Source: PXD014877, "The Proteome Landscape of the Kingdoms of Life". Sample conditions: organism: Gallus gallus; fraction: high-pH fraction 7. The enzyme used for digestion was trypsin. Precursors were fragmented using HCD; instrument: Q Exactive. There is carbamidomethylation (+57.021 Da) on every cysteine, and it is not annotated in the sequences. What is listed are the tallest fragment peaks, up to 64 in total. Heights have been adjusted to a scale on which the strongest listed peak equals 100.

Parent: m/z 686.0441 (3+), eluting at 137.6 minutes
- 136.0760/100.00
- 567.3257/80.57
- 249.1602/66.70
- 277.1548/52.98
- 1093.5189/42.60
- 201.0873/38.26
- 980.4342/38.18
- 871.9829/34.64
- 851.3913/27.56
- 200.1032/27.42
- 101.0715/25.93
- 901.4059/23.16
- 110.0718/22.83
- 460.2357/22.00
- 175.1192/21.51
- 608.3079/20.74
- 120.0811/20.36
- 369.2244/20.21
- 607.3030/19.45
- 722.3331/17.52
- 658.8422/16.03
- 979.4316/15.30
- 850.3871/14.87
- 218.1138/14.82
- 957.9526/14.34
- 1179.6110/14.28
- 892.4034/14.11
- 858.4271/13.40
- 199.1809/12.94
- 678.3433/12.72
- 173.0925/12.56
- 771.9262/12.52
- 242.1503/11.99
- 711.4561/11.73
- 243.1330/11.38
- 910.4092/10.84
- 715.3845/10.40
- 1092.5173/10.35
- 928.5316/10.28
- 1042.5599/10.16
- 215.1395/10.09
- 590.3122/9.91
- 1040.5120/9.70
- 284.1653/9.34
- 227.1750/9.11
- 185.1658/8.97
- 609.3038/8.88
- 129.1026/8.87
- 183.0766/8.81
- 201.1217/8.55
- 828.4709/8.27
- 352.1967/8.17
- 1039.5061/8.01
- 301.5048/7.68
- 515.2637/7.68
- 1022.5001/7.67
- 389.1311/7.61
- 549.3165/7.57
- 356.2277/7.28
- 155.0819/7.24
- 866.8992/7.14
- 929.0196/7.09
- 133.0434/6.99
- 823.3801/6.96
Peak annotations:
- 175.12: y1 +R
- 711.46: y6
- 356.23: y6(2+)
- 1042.56: y9 +DSE
- 1179.61: y10 +H
- 590.31: y10(2+)
- 658.84: y11(2+) +H
- 715.38: y12(2+) +I
- 771.93: y13(2+) +I
- 828.47: y14(2+) +L
- 871.98: y15(2+) +S
- 928.53: y16(2+) +I
- 201.09: b2 +EA
- 183.08: b2-H2O
- 173.09: a2
- 110.07: imm. H
Likeliest peptide: EAISLIIHHDSEPNLLVR
Posterior probability: 99%
Modifications: none
Molecular formula: C91H150N26O28
Calculated monoisotopic mass: 2055.1113 Da
Error: -0.4 ppm
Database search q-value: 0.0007
Peptide ends: one end was not made by the enzyme